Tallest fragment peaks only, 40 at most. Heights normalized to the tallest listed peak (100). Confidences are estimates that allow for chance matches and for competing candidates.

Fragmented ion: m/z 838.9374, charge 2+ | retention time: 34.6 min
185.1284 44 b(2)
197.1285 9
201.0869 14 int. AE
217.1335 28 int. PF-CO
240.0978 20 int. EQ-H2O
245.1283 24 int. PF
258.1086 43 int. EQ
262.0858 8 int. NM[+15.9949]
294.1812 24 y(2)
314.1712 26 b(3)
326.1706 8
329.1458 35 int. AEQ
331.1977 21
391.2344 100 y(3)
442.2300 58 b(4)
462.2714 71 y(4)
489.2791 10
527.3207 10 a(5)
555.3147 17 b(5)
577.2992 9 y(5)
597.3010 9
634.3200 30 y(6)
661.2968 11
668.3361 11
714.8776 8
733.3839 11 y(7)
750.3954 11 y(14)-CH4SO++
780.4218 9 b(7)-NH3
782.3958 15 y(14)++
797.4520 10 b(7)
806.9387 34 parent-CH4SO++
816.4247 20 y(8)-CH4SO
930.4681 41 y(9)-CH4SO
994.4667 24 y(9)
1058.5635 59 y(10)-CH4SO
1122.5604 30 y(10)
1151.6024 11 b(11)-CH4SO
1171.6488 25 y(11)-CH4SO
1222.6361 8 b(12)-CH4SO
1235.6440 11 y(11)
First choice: IAEQIKNM[+15.9949]VGDAPFK
Chance of being right: 99%
Modifications: oxidation on M8; Calculated monoisotopic mass: 1675.8603 Da; Mass error: -0.1 ppm; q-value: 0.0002; From protein: Uncharacterized protein (CT1940, Q8KB51); Protein's organism: Chlorobaculum tepidum; Measured neutral mass: 1675.860 Da; Residues the ladder does not order: F14-K15

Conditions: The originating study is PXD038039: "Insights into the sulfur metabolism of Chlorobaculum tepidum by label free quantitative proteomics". The biological material was derived from Chlorobaculum tepidum TLS. Recorded for this sample: material: extracellular sulfur globules; time: 40 hours post incubation. The protease here was trypsin. Dissociation method: HCD.